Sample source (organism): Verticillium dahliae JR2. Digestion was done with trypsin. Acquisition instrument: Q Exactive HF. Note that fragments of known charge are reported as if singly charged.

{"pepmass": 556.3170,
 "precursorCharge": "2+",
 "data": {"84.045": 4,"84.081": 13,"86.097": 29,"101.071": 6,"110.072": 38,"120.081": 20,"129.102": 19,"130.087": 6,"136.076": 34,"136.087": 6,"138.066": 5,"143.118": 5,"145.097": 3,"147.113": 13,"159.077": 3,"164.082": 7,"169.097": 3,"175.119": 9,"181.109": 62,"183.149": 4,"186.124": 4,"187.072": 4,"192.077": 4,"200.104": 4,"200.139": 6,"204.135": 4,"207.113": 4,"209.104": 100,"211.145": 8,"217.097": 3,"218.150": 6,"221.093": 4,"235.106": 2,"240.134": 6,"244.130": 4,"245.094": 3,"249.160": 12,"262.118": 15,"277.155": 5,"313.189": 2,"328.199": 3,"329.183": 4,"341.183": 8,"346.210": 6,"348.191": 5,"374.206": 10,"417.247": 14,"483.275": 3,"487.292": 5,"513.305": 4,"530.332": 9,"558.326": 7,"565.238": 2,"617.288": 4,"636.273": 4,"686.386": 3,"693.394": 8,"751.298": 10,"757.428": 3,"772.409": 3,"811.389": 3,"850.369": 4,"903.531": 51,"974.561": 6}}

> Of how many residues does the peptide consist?
The peptide is 10 residues long.

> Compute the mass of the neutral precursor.
Computed: 1110.619 Da. Method: (m/z − 1.00728) × 2.

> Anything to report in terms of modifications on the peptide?
No, nothing to report.

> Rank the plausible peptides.
1. HAPLYLAQAK (0.99)

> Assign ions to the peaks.
84.045 -> Q-NH3 immonium, 84.081 -> K-NH3 immonium, 86.097 -> L/I immonium, 101.071 -> Q immonium, 110.072 -> H immonium, 129.102 -> y1-H2O, 130.087 -> y1-NH3, 136.076 -> Y immonium, 147.113 -> y1, 169.097 -> AP internal, 181.109 -> a2, 183.149 -> PL-CO internal, 200.104 -> AQ internal, 200.139 -> y2-H2O, 209.104 -> b2, 211.145 -> PL internal, 218.150 -> y2, 249.160 -> LY-CO internal, 277.155 -> LY internal, 313.189 -> LAQ internal, 328.199 -> y3-H2O, 329.183 -> y3-NH3, 346.210 -> y3, 348.191 -> YLA internal, 374.206 -> PLY internal, 417.247 -> y4, 487.292 -> PLYL internal, 513.305 -> y5-NH3, 530.332 -> y5, 558.326 -> PLYLA internal, 686.386 -> PLYLAQ internal, 693.394 -> y6, 903.531 -> y8, 974.561 -> y9